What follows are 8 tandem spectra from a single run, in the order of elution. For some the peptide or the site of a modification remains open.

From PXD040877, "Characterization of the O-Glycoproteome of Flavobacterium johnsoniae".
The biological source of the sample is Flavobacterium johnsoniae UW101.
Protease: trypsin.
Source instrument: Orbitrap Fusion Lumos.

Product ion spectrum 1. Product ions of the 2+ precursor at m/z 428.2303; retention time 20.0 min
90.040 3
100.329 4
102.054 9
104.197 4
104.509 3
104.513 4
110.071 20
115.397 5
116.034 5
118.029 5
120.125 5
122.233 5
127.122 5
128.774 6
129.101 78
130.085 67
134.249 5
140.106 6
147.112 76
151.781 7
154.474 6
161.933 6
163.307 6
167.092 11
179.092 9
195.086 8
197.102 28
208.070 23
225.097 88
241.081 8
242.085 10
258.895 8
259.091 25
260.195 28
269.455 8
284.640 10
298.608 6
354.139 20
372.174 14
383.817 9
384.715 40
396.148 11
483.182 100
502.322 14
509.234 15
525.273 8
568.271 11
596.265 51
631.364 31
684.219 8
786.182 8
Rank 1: SHEEILK
Certainty: 99%
Peak assignments:
483.182: b4
225.097: b2
129.101: y1-H2O
147.112: y1
130.085: y1-NH3
596.265: b5
384.715: y6^2
631.364: y5
260.195: y2
197.102: a2
259.091: EE internal
110.071: immonium H
354.139: b3
509.234: HEEI internal
502.322: y4
372.174: EEI internal
568.271: a5
396.148: HEE internal
102.054: immonium E
241.081: EE-H2O internal

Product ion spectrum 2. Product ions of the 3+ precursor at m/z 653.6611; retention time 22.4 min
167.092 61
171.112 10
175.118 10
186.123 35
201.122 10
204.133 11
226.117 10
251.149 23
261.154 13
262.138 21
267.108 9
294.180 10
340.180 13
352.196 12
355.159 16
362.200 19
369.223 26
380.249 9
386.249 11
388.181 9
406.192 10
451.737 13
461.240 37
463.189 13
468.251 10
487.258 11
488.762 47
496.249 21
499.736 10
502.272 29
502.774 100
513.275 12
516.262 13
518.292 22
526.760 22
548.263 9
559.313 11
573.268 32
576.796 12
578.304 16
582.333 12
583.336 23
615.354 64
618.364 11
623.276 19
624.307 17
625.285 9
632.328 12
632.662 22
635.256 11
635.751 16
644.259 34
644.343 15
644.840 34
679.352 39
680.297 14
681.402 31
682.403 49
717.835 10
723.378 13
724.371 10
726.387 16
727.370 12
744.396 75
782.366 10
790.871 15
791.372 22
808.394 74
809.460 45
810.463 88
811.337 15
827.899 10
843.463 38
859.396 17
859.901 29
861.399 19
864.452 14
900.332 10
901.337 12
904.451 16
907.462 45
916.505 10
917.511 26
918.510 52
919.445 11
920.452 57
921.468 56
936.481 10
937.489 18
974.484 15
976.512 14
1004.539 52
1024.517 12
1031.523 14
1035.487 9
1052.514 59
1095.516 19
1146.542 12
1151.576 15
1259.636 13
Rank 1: KLHEQLN[Deamidated]GMVETQM[Oxidation]RK
Certainty: 90%
Lower-ranked matches: KLHEQ[Deamidated]LNGMVETQM[Oxidation]RK (prob. 5%)
Peak assignments, taking the likeliest candidate:
744.396: y6-CH4SO
808.394: y6
615.354: y5-CH4SO
1052.514: b9
921.468: b8
907.462: y7
679.352: y5
843.463: y7-CH4SO
461.240: b8^2
573.268: y14^3
859.901: y14^2 iso1
632.662: p-CH4SO^3 iso1
791.372: y6-NH3
526.760: b9^2
1095.516: y9
859.396: y14^2
578.304: y4
904.451: b8-NH3
1151.576: b10
790.871: y13^2
864.452: b7
1031.523: y9-CH4SO
1259.636: y11-CH4SO
340.180: y5^2
516.262: y9-CH4SO^2
1146.542: y10-CH4SO
632.328: p-CH4SO^3
1024.517: a9
386.249: y3-CH4SO
717.835: y12-NH3^2
548.263: y9^2
1035.487: b9-NH3

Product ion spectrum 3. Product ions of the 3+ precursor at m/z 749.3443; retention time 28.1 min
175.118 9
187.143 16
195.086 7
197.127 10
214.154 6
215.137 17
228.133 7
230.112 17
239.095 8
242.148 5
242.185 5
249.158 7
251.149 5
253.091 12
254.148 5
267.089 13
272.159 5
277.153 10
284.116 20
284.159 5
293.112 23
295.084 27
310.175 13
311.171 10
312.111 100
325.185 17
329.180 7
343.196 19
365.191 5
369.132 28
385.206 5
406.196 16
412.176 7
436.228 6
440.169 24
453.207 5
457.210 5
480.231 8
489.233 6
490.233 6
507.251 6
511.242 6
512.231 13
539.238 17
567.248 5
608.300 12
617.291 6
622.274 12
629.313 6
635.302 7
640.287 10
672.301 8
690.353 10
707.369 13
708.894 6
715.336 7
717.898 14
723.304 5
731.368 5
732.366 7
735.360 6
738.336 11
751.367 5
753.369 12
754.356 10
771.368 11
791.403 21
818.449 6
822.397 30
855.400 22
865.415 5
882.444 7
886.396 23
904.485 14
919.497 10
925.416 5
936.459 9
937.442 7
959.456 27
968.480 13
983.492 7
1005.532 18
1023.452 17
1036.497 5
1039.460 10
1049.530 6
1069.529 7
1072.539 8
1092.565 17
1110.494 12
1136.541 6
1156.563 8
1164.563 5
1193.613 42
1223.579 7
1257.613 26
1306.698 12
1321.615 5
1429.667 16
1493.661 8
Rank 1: [Carbamyl]-MHGAVTLGDGGALHDVTNM[Oxidation]YK
Certainty: 85%
Peak assignments:
312.111: b2
822.397: y7-CH4SO
369.132: b3
959.456: y19-NH3^2
1257.613: y12-CH4SO
440.169: b4
886.396: y7
284.116: a2
539.238: b5
1023.452: y8
1429.667: y14-CH4SO
707.369: y6-CH4SO
512.231: y8^2
310.175: y2
608.300: y5-CH4SO
622.274: b6-H2O
753.369: b7
1110.494: b12
738.336: b15^2
771.368: y6
1039.460: b11
640.287: b6
480.231: y8-CH4SO^2
1072.539: y9-CH4SO
672.301: y5
1493.661: y14
412.176: a4
329.180: GAVT internal
1223.579: b13
228.133: GAV internal
735.360: b7-H2O
511.242: a5
507.251: y4-CH4SO
1136.541: y9
1321.615: y12
1036.497: y20^2
925.416: b9
453.207: HDVT internal
242.148: GAL internal
457.210: y3
272.159: AVT internal
365.191: HGAV internal
254.148: AVT-H2O internal

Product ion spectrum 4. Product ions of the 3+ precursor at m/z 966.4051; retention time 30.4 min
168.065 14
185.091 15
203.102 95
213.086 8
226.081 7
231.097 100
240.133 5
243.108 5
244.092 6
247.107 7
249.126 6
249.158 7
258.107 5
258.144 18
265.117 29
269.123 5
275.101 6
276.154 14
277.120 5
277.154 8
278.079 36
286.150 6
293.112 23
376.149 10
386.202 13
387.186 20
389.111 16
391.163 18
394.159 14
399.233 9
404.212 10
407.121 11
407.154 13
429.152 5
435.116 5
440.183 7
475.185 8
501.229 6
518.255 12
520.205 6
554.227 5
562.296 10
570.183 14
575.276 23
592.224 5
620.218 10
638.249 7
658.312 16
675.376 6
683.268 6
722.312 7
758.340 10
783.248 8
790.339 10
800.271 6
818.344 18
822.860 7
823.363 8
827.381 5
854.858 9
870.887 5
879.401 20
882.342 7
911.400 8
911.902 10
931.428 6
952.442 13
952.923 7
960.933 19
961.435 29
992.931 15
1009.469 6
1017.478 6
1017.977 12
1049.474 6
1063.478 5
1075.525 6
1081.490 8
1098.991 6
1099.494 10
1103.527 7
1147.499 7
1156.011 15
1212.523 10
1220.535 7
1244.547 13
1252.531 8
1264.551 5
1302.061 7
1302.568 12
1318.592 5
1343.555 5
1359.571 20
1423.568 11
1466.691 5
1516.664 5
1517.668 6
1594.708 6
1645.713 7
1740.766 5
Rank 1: TEYENM[Dioxidation]LYLERPGC[Carbamidomethyl]NLC[Carbamidomethyl]M[Oxidation]GNQEK
Certainty: 90%
Peak assignments:
231.097: b2
203.102: a2
961.435: y16-CH4SO^2 iso1
575.276: y5
879.401: y15-CH4SO^2
387.186: y3-NH3
1359.571: y12-CH4SO
960.933: y16-CH4SO^2
258.144: y2-H2O
818.344: y7-CH4SO
391.163: NM[Dioxidation]L internal
389.111: ENM[Dioxidation]-H2O internal
658.312: y6-CH4SO
992.931: y16^2
394.159: b3
570.183: YENM[Dioxidation] internal
276.154: y2
386.202: y3-H2O
407.154: YEN internal
1017.977: y17-CH4SO^2 iso1
518.255: y4
407.121: ENM[Dioxidation] internal
1423.568: y12
911.902: y15^2 iso1
376.149: b3-H2O
758.340: y13-CH4SO^2
562.296: YLER internal
404.212: y3
620.218: b5-NH3
790.339: y13^2
399.233: LER internal
854.858: y14^2
213.086: b2-H2O
783.248: b6-NH3
911.400: y15^2
823.363: y14-CH4SO^2 iso1
1252.531: y20^2
440.183: M[Dioxidation]LY internal
882.342: y7
822.860: y14-CH4SO^2
722.312: y6
1220.535: y20-CH4SO^2
501.229: y4-NH3
1017.478: y17-CH4SO^2
800.271: b6
931.428: y8-CH4SO
520.205: ENM[Dioxidation]L internal
1049.474: y17^2
554.227: NM[Dioxidation]LY internal
429.152: PGC[Carbamidomethyl]N internal

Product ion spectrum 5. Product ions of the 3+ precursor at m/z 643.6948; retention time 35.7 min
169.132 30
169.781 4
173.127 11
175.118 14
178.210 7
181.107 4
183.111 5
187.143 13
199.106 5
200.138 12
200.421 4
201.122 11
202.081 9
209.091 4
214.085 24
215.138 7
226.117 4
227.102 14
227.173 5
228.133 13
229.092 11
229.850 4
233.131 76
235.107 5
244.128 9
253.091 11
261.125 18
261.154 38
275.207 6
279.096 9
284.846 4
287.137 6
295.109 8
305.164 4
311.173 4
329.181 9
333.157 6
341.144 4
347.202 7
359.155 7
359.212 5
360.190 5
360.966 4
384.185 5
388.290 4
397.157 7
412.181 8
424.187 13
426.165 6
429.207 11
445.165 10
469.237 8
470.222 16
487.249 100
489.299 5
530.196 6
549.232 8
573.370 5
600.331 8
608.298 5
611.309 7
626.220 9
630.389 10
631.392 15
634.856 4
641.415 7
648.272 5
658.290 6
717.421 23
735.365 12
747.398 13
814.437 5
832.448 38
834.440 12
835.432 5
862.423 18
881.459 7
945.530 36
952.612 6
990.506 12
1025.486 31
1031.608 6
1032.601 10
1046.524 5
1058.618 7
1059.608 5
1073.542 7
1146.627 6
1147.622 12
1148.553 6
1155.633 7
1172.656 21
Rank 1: LSNNLTINLLDGSNALKK picked at isotope +1
Certainty: 99%
Peak assignments:
832.448: y8
945.530: y9
717.421: y7
1172.656: y11
173.127: a2
429.207: b4
201.122: b2
412.181: b4-NH3
1155.633: y11-NH3
1058.618: y10
275.207: y2
573.370: y5
814.437: y8-H2O
183.111: b2-H2O
359.212: y7^2
388.290: y3
634.856: y12-NH3^2

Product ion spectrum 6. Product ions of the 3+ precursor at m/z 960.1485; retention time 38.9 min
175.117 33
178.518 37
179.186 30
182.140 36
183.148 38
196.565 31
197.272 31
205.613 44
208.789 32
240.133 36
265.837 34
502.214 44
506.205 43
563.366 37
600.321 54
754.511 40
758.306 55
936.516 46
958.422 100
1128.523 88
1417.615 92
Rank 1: IPSLITSHSPTTIISSDGISIYQM[Dioxidation]ER
Certainty: 35%
Peak assignments:
958.422: y7
1417.615: y12
1128.523: y9
758.306: y5
183.148: a2
175.117: y1

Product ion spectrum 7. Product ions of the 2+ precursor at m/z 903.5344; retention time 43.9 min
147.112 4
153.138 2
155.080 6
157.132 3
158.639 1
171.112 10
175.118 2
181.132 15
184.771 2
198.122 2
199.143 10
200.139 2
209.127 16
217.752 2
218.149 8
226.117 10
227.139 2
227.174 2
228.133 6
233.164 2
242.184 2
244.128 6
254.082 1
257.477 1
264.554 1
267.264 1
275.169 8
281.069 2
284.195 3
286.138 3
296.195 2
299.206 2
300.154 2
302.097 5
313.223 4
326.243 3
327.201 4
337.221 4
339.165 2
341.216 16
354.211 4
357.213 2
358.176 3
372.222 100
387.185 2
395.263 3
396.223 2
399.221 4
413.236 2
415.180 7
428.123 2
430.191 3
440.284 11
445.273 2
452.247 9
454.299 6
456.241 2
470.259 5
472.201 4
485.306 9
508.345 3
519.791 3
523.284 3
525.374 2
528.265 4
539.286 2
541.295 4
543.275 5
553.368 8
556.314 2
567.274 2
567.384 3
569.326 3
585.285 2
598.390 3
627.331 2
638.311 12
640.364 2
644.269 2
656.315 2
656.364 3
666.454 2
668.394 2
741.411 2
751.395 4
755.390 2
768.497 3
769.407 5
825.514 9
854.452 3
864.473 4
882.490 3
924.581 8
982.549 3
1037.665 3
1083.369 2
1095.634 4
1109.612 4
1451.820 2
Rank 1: [Acetyl]-AIKDADLIVGAVLIPGAK
Certainty: 90%
Peak assignments:
372.222: y4
341.216: IVGA internal
209.127: b2-H2O
638.311: b6-H2O
199.143: a2
171.112: AV internal
226.117: PGA internal
485.306: y5
825.514: y9
452.247: b4-H2O
275.169: y3
924.581: y10
218.149: y2
415.180: DADL internal
228.133: VGA internal
155.080: PG internal
244.128: KD internal
302.097: DAD internal
769.407: b7
470.259: b4
147.112: y1
541.295: b5
337.221: b3-H2O
1109.612: b11
864.473: b8-H2O
327.201: VGAV internal
751.395: b7-H2O
354.211: y4-H2O
430.191: KDAD internal
598.390: y6
1037.665: y11
882.490: b8
523.284: b5-H2O
519.791: b10^2
768.497: y8
284.195: AVL internal
326.243: LIV internal
200.139: y2-H2O
227.174: LI internal
656.315: b6
413.236: ADLI internal
300.154: ADL internal
741.411: a7
227.139: b2
242.184: IK internal
357.213: IKD internal

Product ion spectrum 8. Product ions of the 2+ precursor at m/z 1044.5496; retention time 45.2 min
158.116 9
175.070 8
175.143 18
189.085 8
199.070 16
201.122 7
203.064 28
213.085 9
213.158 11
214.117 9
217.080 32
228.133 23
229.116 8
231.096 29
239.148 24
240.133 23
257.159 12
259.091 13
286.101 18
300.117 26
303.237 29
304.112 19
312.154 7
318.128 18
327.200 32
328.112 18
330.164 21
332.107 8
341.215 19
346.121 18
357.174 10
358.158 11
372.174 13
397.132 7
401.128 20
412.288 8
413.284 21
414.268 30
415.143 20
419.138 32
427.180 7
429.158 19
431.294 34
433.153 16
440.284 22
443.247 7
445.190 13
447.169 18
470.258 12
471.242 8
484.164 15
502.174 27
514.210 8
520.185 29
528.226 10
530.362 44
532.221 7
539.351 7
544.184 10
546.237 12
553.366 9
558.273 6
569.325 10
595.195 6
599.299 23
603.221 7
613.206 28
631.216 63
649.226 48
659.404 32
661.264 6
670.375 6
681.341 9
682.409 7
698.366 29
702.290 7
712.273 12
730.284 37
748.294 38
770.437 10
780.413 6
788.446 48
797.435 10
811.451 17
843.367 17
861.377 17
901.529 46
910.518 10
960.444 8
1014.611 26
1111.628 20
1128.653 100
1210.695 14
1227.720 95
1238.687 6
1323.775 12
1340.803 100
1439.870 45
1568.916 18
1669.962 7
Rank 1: SDTDTEVLVNLIEEVQKK[Dimethyl]
Certainty: 85%
Peak assignments:
1340.803: y11
1128.653: y9
1227.720: y10
631.216: b6-H2O
788.446: y6
649.226: b6
901.529: y7
1439.870: y12
530.362: y4
748.294: b7
730.284: b7-H2O
431.294: y3
217.080: DT internal
659.404: y5
419.138: b4
327.200: LVN internal
414.268: y3-NH3
303.237: y2
231.096: TE internal
520.185: b5
203.064: b2
502.174: b5-H2O
1014.611: y8
300.117: TDT-H2O internal
228.133: NL internal
440.284: LVNL internal
413.284: y3-H2O
330.164: TEV internal
401.128: b4-H2O
1111.628: y9-NH3
304.112: b3
341.215: NLI internal
1568.916: y13
346.121: DTE internal
318.128: TDT internal
447.169: TDTE internal
328.112: DTE-H2O internal
175.143: y1
286.101: b3-H2O
843.367: b8-H2O
861.377: b8
433.153: DTDT internal
199.070: DT-H2O internal
1210.695: y10-NH3
372.174: IEE internal
445.190: DTEV internal
259.091: EE internal
1323.775: y11-NH3
470.258: NLIE internal
257.159: QK internal
358.158: EEV internal
213.158: VL internal
770.437: y6-H2O
357.174: EVQ internal
213.085: TE-H2O internal
158.116: y1-NH3
214.117: VN internal
189.085: DT-CO internal
175.070: a2
471.242: IEEV internal
229.116: EV internal
960.444: b9
332.107: DTD internal
312.154: TEV-H2O internal
443.247: TEVL internal
201.122: EV-CO internal
1669.962: y14